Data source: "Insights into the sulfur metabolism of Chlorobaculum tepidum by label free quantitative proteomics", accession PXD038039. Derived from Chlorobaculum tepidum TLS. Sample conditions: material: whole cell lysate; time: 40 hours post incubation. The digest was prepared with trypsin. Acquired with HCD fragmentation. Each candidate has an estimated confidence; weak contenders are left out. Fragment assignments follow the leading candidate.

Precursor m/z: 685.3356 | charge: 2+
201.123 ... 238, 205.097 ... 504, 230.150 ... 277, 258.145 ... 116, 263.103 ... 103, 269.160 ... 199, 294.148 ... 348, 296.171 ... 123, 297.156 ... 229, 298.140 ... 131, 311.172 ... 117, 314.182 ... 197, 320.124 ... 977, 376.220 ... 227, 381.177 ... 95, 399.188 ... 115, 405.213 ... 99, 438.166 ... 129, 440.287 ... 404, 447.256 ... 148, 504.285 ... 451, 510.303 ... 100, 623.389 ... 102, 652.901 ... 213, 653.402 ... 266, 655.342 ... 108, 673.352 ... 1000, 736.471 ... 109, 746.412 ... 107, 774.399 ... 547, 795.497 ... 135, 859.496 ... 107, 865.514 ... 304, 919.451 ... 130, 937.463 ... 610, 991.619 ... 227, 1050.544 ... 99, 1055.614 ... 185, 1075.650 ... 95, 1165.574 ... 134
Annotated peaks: y3 376.220 | y4 447.256 | y6 673.352 | y7 774.399 | y8 937.463 | y9 1050.544 | y10 1165.574 | b2 205.097 | b3 320.124 | y2-17 258.145 | y6-18 655.342 | y8-18 919.451 | internal FD 263.103 | internal PEA 298.140 | internal TPEA 399.188
Peptide: GFDIYTPEATQK, 0.99
Mods: none; Molecular formula: C62H92N14O21; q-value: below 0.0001; Protein's organism: Chlorobaculum tepidum; Order not shown by the fragments: G1-F2, P7-E8, T10-K12